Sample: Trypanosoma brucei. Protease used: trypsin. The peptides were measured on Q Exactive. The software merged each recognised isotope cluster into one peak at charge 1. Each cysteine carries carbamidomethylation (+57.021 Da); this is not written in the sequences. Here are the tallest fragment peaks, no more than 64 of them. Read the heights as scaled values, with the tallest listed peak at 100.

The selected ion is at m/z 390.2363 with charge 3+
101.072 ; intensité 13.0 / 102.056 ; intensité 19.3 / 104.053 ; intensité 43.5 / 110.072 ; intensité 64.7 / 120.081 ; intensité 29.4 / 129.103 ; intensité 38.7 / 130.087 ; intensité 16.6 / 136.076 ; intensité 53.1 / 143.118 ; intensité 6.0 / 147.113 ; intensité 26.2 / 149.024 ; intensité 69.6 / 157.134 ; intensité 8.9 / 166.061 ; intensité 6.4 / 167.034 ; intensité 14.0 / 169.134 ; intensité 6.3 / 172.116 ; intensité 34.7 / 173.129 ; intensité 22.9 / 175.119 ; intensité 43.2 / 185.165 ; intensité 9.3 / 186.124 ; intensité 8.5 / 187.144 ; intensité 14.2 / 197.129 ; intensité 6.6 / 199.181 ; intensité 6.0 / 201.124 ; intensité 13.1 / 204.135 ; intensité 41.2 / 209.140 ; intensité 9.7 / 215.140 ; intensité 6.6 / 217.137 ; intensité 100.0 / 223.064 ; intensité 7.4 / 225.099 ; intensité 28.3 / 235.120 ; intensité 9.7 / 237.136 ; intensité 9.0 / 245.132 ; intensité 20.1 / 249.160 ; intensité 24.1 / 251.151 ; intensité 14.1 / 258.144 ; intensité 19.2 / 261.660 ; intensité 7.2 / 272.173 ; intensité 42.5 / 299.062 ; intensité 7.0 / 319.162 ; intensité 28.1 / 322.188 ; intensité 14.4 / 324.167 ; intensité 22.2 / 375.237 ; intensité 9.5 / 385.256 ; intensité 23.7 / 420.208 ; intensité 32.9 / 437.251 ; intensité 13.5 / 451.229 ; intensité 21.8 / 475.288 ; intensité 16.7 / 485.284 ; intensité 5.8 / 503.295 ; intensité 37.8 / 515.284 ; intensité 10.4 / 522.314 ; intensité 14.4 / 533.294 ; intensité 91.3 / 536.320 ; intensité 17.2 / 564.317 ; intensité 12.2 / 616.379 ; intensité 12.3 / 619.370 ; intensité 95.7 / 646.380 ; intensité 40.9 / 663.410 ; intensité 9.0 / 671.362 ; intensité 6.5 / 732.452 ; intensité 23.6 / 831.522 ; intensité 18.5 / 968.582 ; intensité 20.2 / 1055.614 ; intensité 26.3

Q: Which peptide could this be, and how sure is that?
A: ISHVIPHIPR
How sure: confident, 99%

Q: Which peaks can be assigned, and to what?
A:
m/z 619.370: y5+
m/z 110.072: H immonium
m/z 175.119: y1+
m/z 272.173: y2+
m/z 1055.614: y9+
m/z 385.256: y3+
m/z 732.452: y6+
m/z 173.129: a2+
m/z 324.167: int. SHV
m/z 968.582: y8+
m/z 831.522: y7+
m/z 522.314: y4+
m/z 437.251: b4+
m/z 201.124: b2+
m/z 261.660: y4++